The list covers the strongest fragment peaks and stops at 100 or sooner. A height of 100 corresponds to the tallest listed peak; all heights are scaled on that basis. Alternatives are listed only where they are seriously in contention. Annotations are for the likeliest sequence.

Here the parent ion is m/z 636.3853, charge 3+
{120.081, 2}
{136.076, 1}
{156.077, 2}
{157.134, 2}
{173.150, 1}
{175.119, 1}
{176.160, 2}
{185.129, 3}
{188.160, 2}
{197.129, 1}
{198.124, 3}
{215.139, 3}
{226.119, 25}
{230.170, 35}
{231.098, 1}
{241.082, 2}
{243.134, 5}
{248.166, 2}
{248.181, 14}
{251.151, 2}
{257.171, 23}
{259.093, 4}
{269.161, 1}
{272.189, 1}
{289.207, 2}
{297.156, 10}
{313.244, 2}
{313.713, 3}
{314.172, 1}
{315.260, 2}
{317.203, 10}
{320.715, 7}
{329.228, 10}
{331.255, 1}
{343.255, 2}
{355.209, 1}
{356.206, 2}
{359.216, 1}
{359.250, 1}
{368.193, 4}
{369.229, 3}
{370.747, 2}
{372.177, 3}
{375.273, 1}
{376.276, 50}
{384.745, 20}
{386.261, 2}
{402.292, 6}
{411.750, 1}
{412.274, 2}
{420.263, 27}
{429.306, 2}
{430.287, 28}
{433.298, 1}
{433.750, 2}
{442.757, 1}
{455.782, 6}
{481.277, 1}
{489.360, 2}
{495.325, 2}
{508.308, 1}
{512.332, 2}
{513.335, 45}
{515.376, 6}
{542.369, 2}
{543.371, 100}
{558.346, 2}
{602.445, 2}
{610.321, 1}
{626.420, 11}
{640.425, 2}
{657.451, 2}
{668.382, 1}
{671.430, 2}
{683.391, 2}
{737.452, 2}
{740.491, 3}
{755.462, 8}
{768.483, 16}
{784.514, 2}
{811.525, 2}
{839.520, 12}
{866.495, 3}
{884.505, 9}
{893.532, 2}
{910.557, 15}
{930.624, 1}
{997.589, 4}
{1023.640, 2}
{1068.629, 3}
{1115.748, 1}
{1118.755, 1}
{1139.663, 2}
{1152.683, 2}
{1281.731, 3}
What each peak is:
y1: 376.276
y2: 513.335
y2^2: 257.171
y3: 626.420
y3^2: 313.713
y4: 755.462
y5: 884.505
y5^2: 442.757
y6: 997.589
y7: 1068.629
y8: 1139.663
b1: 317.203
b2: 430.287
b3: 543.371
b4: 640.425
b5: 768.483
b6: 839.520
b7: 910.557
b8: 1023.640
b9: 1152.683
b10: 1281.731
y1-NH3: 359.250
y2-H2O: 495.325
y4-H2O: 737.452
y4-H2O^2: 369.229
y5-H2O: 866.495
y5-H2O^2: 433.750
b2-H2O: 412.274
b7-NH3: 893.532
a1: 289.207
a2: 402.292
a3: 515.376
a5: 740.491
a6: 811.525
int. AL-CO: 157.134
int. AL: 185.129
int. PQ-CO: 198.124
int. LE-CO: 215.139
int. PQ: 226.119
int. EE-CO: 231.098
int. EE-H2O: 241.082
int. LE: 243.134
int. IH: 251.151
int. EE: 259.093
int. PQA: 297.156
int. ALE: 314.172
int. PQAA: 368.193
int. LEE: 372.177
int. PQAAL: 481.277
int. PQAALE: 610.321
whole tag: 230.170
Peptide call: [TMT6plex]-SILPQAALEEIHK[TMT6plex]
Confidence: high
PTMs: a TMT 6/10/11-plex tag on the N-terminus and a TMT 6/10/11-plex tag on K13; Formula: C81[13C]8H149N19[15N]2O24; Mass error: +2.5 ppm; Share of listed intensity explained: 77%; Bond coverage: 12 of 12; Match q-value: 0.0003; Neutral mass: 1906.134 Da
Further peaks fit a co-eluting peptide: [TMT6plex]-LNTIIIK[TMT6plex] (2+, m/z 636.94): y2 489.360, b3 558.346, y3 602.445, b4 671.430, b5 784.514, y6 930.624

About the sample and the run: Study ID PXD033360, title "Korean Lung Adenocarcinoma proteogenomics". The origin of the sample is Homo sapiens. Experimental condition: material: lung tissue; clinical group: never-smoker lung adenocarcinoma without EGFR or ALK alteration; extract: tryptic peptides, high-pH reversed-phase fraction, global proteome; fraction: 5. Digestion protease: trypsin. Mass spectrometer: Q Exactive. Fragmentation method: HCD.